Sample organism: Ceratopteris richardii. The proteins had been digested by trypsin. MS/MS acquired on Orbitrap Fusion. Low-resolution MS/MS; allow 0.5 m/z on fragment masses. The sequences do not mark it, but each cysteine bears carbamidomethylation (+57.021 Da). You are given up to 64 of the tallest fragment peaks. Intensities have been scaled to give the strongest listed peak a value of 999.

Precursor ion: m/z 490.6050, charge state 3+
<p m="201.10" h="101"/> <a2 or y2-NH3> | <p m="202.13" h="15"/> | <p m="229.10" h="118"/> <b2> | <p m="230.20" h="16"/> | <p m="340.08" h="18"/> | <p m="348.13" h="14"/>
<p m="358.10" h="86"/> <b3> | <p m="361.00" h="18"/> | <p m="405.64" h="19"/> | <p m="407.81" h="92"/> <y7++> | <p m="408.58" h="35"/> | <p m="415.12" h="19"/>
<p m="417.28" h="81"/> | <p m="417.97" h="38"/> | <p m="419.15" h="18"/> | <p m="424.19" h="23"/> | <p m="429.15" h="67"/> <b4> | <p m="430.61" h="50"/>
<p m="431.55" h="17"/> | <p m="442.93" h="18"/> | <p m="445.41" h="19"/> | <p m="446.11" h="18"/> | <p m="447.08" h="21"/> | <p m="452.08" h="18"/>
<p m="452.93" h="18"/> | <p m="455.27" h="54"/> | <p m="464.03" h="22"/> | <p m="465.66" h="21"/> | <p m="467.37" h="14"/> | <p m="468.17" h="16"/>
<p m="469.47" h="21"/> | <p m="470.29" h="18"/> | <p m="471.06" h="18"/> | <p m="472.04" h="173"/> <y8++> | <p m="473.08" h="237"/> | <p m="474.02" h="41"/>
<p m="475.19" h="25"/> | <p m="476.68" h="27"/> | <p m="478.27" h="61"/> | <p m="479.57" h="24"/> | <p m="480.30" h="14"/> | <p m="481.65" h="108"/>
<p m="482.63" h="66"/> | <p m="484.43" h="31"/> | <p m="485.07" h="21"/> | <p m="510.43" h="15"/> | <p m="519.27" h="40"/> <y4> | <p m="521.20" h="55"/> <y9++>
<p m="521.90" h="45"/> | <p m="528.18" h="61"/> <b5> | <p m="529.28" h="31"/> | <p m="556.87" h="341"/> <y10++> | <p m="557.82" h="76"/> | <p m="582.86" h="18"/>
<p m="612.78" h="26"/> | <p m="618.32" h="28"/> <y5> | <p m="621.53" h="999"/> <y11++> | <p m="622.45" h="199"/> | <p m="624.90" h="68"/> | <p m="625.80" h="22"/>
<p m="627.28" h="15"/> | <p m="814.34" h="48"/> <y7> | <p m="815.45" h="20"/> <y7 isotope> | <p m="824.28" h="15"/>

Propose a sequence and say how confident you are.
DLEAVKPVVDWAK (confident)

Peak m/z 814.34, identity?
m/z 814.34 is identified as y7, representing the last 7 residues (PVVDWAK), charge 1+.